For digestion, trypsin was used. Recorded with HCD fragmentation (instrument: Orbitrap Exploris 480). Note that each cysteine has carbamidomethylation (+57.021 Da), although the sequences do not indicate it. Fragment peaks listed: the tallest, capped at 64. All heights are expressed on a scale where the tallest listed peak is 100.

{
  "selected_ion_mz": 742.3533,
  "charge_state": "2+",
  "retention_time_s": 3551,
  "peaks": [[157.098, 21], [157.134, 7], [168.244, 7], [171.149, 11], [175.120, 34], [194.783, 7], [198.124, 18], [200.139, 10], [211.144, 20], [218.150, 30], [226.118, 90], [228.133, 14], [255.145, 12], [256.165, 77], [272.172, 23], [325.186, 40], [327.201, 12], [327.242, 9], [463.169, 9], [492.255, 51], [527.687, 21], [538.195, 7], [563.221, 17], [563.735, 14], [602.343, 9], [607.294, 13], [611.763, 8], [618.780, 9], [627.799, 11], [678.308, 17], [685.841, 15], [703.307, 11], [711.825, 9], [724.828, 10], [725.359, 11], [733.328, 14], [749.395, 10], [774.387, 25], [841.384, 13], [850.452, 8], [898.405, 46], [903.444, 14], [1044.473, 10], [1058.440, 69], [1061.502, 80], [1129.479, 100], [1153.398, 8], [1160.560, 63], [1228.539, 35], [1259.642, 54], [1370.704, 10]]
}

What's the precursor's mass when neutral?
1482.692 Da, which is the difference m/z − 1.00728 multiplied by 2.

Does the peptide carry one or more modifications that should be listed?
No, none.

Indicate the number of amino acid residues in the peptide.
Number of residues: 14.

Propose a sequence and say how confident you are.
#1 VGVVACGYADGYPR (prob. 99%)

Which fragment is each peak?
b2+	157.10
y1+	175.12
y2-NH3+	255.15
b3+	256.17
y2+	272.17
internal-GVVA	327.20
y4+	492.26
y5+	607.29
y7+	841.38
y8+	898.41
y9+	1058.44
y10+	1129.48
y11+	1228.54

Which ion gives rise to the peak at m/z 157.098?
For m/z 157.098, the assignment is b2+: the first 2 residues (VG), charge 1+.

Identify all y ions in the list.
y1, y2, y4, y5, y7, y8, y9, y10 and y11.

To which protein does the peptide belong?
Alanine racemase (alr, Q1LNJ3), residues 265 to 278.